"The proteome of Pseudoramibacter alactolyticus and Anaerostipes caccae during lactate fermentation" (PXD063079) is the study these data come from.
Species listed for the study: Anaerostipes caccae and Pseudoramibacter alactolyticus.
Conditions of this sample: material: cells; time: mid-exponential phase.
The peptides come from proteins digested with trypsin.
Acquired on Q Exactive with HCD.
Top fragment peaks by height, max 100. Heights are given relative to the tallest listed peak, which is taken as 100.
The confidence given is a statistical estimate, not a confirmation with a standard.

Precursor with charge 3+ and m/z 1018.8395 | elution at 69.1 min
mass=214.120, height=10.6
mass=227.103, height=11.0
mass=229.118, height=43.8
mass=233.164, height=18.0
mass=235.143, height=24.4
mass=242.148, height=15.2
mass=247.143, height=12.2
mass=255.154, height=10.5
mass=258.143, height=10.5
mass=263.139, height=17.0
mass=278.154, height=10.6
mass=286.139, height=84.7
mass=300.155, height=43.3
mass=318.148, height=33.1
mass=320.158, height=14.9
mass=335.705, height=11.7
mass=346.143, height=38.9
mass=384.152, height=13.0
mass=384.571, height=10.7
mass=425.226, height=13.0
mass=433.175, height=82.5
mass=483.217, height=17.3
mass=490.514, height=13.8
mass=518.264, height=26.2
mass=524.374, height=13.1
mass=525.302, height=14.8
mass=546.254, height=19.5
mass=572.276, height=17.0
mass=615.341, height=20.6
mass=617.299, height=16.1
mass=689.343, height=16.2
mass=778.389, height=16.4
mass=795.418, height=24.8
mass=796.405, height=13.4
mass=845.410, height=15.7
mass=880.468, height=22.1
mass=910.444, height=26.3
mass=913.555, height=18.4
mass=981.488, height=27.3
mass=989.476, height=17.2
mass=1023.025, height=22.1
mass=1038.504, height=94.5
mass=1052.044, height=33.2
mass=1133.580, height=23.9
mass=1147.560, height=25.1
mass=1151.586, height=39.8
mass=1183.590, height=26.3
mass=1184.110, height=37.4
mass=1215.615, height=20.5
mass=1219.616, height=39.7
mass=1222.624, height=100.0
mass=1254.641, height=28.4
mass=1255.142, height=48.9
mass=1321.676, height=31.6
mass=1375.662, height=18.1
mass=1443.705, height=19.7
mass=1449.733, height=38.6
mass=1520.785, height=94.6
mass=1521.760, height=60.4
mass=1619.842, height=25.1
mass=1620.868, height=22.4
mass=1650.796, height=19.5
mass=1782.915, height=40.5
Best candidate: DLGM(+15.99)IAATYGYVYVAQVAIGADKNQFMK with an M+1 precursor, 0.55 or anything else, 0.45
Observed mass: 3053.497 Da (M+1 peak)
Interpreted peaks:
| m/z | ion |
|---|---|
| 229.118 | b2 |
| 235.143 | int YV-CO |
| 242.148 | int AIG |
| 258.143 | a3 |
| 263.139 | int YV |
| 278.154 | y2 |
| 286.139 | b3 |
| 318.148 | int LGM(+15.99) |
| 320.158 | int GYV |
| 384.152 | int YGY |
| 425.226 | y3 |
| 433.175 | b4 |
| 518.264 | a5 |
| 546.254 | b5 |
| 617.299 | b6 |
| 778.389 | y6-NH3 |
| 795.418 | y6 |
| 910.444 | y7 |
| 981.488 | y8 |
| 1023.025 | y18 2+ |
| 1038.504 | y9 |
| 1133.580 | y10-H2O |
| 1151.586 | y10 |
| 1183.590 | y21 2+ |
| 1222.624 | y11 |
| 1254.641 | y23 2+ |
| 1255.142 | y23 2+ 13C |
| 1321.676 | y12 |
| 1375.662 | y25-H2O 2+ |
| 1449.733 | y13 |
| 1520.785 | y14 |
| 1619.842 | y15 |
| 1782.915 | y16 |